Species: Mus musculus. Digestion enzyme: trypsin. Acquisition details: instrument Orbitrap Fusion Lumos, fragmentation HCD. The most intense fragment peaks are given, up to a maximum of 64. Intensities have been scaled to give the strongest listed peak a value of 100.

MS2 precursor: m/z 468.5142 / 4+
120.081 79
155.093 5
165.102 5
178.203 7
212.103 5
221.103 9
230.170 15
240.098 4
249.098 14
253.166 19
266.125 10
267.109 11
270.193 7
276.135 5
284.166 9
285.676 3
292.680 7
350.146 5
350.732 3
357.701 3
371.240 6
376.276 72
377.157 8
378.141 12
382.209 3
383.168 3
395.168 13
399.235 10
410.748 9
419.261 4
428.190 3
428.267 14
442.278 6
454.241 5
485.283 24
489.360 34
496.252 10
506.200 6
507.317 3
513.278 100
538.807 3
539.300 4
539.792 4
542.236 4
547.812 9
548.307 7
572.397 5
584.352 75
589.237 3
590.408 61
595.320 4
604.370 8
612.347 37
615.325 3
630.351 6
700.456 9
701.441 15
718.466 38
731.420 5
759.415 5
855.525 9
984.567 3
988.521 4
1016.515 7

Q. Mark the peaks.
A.
* 376.276 = y(1) +K[TMT6plex]
* 489.360 = y(2) +L
* 590.408 = y(3) +T
* 718.466 = y(4) +Q
* 855.525 = y(5) +H
* 428.267 = y(5)++
* 984.567 = y(6) +E
* 630.351 = y(8)++ +FQ
* 270.193 = b(2) +LR
* 399.235 = b(3) +E
* 513.278 = b(4) +N
* 612.347 = b(5) +V
* 759.415 = b(6) +F
* 1016.515 = b(8) +QE
* 572.397 = y(3)-H2O
* 700.456 = y(4)-H2O
* 701.441 = y(4)-NH3
* 350.732 = y(4)-H2O++
* 419.261 = y(5)-H2O++
* 547.812 = y(7)-H2O++
* 548.307 = y(7)-NH3++
* 253.166 = b(2)-NH3
* 382.209 = b(3)-NH3
* 496.252 = b(4)-NH3
* 595.320 = b(5)-NH3
* 371.240 = a(3)
* 485.283 = a(4)
* 584.352 = a(5)
* 731.420 = a(6)
* 988.521 = a(8)
* 249.098 = EH-H2O internal
* 266.125 = HQ internal
* 267.109 = EH internal
* 276.135 = FQ internal
* 377.157 = QEH-H2O internal
* 395.168 = QEH internal
* 542.236 = FQEH internal
* 120.081 = Imm-F
* 230.170 = tag ion

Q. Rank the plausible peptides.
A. LRENVFQEHQTLK[TMT6plex] (prob. 99%)

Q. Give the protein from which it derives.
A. Src substrate cortactin (Cttn, Q60598), residues 58 to 70.

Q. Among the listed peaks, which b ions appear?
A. b2, b3, b4, b5, b6 and b8.

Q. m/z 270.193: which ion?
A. m/z 270.193 is due to b(2), that is, the first 2 residues (LR), charge 1+.